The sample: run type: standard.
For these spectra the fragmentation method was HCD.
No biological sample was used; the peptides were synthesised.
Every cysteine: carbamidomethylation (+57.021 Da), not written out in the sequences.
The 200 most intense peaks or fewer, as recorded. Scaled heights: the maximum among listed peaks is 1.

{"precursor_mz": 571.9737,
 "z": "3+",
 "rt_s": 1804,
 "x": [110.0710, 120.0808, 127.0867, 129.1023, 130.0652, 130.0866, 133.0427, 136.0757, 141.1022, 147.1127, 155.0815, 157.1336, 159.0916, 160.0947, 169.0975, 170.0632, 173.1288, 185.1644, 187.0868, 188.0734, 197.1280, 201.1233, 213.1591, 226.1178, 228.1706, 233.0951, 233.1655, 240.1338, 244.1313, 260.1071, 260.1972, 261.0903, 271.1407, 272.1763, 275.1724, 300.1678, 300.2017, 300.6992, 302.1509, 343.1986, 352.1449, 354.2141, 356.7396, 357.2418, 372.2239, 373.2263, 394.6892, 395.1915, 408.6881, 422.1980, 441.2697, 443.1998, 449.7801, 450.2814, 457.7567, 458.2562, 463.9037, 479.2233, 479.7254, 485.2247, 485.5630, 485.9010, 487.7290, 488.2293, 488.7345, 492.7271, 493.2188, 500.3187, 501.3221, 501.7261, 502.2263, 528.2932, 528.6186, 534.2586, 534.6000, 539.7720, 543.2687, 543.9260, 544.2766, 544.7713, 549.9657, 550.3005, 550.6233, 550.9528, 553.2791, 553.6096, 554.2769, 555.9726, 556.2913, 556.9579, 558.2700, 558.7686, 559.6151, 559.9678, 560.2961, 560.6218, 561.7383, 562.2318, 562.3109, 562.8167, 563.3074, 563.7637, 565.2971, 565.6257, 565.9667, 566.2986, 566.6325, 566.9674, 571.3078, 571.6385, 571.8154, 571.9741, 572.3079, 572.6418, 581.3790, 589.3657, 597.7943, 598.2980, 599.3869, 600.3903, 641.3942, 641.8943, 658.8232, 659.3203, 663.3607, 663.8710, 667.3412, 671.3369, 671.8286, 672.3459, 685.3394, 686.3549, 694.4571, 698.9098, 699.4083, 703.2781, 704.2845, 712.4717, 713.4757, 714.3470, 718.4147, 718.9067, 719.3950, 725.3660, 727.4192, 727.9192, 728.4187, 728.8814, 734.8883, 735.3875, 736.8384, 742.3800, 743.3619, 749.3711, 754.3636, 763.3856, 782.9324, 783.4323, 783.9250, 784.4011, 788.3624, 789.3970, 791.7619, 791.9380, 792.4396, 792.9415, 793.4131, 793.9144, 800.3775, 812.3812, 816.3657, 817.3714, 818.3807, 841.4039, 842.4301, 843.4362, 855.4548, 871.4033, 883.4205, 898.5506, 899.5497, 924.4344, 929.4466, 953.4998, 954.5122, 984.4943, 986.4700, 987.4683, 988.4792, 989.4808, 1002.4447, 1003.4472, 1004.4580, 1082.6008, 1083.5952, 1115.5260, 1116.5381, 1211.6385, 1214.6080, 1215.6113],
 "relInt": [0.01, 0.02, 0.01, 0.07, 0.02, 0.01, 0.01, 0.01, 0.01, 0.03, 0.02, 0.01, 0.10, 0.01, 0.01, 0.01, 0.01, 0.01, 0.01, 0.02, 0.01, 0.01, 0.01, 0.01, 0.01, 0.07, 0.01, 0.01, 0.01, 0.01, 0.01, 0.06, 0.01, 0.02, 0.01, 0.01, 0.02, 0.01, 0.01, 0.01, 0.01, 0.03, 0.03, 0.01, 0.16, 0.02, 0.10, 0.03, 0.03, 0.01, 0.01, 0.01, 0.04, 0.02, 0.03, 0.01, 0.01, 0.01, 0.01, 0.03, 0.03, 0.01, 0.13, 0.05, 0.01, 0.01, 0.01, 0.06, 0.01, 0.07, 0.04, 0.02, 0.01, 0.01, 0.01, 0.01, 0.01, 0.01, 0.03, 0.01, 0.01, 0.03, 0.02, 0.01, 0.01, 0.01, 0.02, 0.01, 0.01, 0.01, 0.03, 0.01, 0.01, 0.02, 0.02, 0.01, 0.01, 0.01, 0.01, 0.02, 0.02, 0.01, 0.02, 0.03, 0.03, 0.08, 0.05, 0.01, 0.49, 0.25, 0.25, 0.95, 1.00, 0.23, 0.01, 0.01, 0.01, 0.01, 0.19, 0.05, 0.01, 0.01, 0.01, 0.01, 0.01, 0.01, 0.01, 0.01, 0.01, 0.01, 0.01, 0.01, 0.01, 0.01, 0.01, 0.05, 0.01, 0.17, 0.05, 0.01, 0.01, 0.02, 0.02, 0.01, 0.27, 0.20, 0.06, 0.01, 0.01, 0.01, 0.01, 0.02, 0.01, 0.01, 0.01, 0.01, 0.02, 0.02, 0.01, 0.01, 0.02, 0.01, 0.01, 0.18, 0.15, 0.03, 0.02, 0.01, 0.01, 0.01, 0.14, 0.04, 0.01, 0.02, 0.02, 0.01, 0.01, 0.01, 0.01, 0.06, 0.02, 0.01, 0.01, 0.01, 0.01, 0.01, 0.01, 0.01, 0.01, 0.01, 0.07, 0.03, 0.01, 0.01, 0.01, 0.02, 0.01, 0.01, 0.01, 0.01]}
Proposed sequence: MEGDRNIWIVKPGAK
Reliability: secure, 99%
Runners-up: none
Mods: none | Calculated mass: 1712.9032 Da | Error: -2.3 ppm | Cleavages seen: 12 of 14 | Measured neutral mass: 1712.899 Da | Stretches of unproven order: R5-N6, G13-A14
Interpreted peaks: 127.0867 [int(PG-CO)], 129.1023 [y1-H2O], 130.0866 [y1-NH3], 147.1127 [y1], 155.0815 [int(PG)], 159.0916 [imm W], 160.0947 [imm W iso1], 185.1644 [int(IV-CO)], 201.1233 [y2-NH3], 213.1591 [int(IV)], 226.1178 [int(PGA)], 228.1706 [int(VK)], 233.0951 [a2], 261.0903 [b2], 272.1763 [int(IW-CO)], 275.1724 [y3], 300.1678 [int(IW)], 352.1449 [b6^2], 354.2141 [y4-H2O], 356.7396 [y7^2], 357.2418 [y7^2 iso1], 372.2239 [y4], 373.2263 [y4 iso1], 408.6881 [b7^2], 441.2697 [y8-NH3^2], 443.1998 [int(GDRN)], 449.7801 [y8^2], 450.2814 [y8^2 iso1], 500.3187 [y5], 501.3221 [y5 iso1], 501.7261 [b8^2], 502.2263 [b8^2 iso1], 528.2932 [y14^3], 558.2700 [b9^2], 558.7686 [b9^2 iso1], 566.2986 [precursor-NH3^3], 566.6325 [precursor-NH3^3 iso1], 566.9674 [precursor-NH3^3 iso2], 571.9741 [precursor^3], 572.3079 [precursor^3 iso1], 572.6418 [precursor^3 iso2], 599.3869 [y6], 600.3903 [y6 iso1], 641.3942 [y11^2], 641.8943 [y11^2 iso1], 698.9098 [y12^2], 699.4083 [y12^2 iso1], 703.2781 [b6], 704.2845 [b6 iso1], 712.4717 [y7], 713.4757 [y7 iso1], 718.4147 [y13-H2O^2], 718.9067 [y13-NH3^2], 727.4192 [y13^2], 727.9192 [y13^2 iso1], 728.4187 [y13^2 iso2], 782.9324 [y14-H2O^2], 783.4323 [y14-H2O^2 iso1], 784.4011 [b14^2], 791.9380 [y14^2], 792.4396 [y14^2 iso1], 792.9415 [y14^2 iso2], 816.3657 [b7], 817.3714 [b7 iso1], 818.3807 [b7 iso2], 898.5506 [y8], 899.5497 [y8 iso1], 1002.4447 [b8], 1003.4472 [b8 iso1], 1004.4580 [b8 iso2], 1115.5260 [b9], 1116.5381 [b9 iso1], 1214.6080 [b10], 1215.6113 [b10 iso1]